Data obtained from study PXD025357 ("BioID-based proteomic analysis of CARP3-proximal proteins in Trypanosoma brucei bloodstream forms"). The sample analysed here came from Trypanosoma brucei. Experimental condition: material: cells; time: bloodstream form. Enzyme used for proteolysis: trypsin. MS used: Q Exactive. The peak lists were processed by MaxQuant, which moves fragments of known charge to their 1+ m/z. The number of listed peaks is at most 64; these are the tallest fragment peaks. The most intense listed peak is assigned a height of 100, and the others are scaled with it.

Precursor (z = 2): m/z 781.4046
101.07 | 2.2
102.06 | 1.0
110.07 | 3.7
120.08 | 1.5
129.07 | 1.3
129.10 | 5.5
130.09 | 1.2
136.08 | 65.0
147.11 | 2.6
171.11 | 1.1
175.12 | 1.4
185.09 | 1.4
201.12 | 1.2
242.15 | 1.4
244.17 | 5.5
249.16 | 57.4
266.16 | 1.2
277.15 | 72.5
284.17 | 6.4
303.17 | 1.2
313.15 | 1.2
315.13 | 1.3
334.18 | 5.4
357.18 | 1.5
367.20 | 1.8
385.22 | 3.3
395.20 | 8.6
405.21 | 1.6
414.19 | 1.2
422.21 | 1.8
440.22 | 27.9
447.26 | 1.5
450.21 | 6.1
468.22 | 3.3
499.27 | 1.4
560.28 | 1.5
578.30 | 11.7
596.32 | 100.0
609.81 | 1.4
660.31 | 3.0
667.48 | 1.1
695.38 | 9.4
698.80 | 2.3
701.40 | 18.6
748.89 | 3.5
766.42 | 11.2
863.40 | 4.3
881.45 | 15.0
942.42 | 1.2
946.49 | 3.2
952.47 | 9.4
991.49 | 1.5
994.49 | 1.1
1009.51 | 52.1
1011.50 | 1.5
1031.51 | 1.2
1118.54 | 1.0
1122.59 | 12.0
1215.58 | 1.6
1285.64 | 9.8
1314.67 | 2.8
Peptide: YLYLGADAVPNTHK
Certainty: 0.99
Calculated monoisotopic mass: 1560.7936 Da | Mass error: +0.6 ppm | Intensity explained: 84% | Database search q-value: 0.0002 | Measured neutral mass: 1560.795 Da | Residues whose order the peaks leave open: Y1-L2, G5-A6
Marked peaks:
m/z 147.11: y1 +K
m/z 284.17: y2 +H
m/z 385.22: y3 +T
m/z 499.27: y4 +N
m/z 596.32: y5 +P
m/z 695.38: y6 +V
m/z 766.42: y7 +A
m/z 881.45: y8 +D
m/z 1009.51: y10 +GA
m/z 1122.59: y11 +L
m/z 277.15: b2 +YL
m/z 440.22: b3 +Y
m/z 129.10: y1-H2O
m/z 130.09: y1-NH3
m/z 266.16: y2-H2O
m/z 367.20: y3-H2O
m/z 578.30: y5-H2O
m/z 991.49: y10-H2O
m/z 422.21: b3-H2O
m/z 249.16: a2
m/z 101.07: GA-CO internal
m/z 129.07: GA internal
m/z 171.11: LG internal
m/z 242.15: LGA internal
m/z 313.15: PNT internal
m/z 315.13: GADA internal
m/z 334.18: YLG internal
m/z 357.18: LGAD internal
m/z 405.21: YLGA internal
m/z 447.26: LYLG internal
m/z 450.21: PNTH internal
m/z 110.07: imm. H
m/z 136.08: imm. Y